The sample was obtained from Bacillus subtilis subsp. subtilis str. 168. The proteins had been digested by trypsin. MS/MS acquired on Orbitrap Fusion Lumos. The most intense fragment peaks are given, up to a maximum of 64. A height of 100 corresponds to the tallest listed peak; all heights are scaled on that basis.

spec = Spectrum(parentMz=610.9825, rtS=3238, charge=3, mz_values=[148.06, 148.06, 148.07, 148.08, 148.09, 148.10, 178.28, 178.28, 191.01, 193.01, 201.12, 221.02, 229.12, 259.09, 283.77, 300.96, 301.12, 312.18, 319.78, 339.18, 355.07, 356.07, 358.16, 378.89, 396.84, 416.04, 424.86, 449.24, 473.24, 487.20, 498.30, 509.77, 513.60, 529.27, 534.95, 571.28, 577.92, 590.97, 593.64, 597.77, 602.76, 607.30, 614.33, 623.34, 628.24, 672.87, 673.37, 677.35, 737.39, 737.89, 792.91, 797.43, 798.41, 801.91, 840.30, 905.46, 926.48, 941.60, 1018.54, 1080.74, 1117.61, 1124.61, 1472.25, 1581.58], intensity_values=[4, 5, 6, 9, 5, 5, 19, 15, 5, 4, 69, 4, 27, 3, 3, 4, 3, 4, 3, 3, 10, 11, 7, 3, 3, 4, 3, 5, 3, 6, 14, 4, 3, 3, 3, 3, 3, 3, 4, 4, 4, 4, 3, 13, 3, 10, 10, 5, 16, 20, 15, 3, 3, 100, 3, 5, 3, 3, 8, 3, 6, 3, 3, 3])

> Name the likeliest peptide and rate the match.
  DIEEVQVLEVIDHHR, probability 99%

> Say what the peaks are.
201.12 [a2]; 229.12 [b2]; 259.09 [EE internal]; 312.18 [y2]; 339.18 [y5++]; 358.16 [b3]; 449.24 [y3]; 487.20 [b4]; 509.77 [y8++]; 534.95 [y13+++]; 614.33 [y10-H2O++]; 623.34 [y10++]; 672.87 [y11++]; 673.37 [y11++ iso1]; 677.35 [y5]; 737.39 [y12++]; 737.89 [y12++ iso1]; 792.91 [y13-H2O++]; 801.91 [y13++]; 905.46 [y7]; 926.48 [b8]; 1018.54 [y8]; 1117.61 [y9]